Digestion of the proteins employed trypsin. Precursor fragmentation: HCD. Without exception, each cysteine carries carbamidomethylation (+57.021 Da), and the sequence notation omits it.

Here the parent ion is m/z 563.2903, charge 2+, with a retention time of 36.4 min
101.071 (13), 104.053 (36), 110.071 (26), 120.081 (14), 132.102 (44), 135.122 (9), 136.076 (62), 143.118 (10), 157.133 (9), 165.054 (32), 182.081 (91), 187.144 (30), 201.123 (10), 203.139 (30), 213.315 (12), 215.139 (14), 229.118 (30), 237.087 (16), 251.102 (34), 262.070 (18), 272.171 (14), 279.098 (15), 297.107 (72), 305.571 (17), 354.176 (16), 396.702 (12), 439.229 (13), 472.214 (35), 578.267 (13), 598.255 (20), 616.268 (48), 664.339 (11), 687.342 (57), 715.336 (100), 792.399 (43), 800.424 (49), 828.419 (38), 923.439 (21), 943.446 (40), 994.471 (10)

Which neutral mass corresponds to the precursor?
It comes to 1124.566 Da, via (m/z − 1.00728) × 2.

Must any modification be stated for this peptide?
Negative.

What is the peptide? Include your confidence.
TLSHPQQMAL
Match confidence: 99%
Other contenders: n/a

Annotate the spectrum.
ion	m/z
imm. Q	101.071
imm. M	104.053
imm. H	110.071
y1	132.102
a2	187.144
y2	203.139
b2	215.139
internal PQQ	354.176
b7 2+	396.702
b4	439.229
b6	664.339
y6	687.342
b7	792.399
b8	923.439
b9	994.471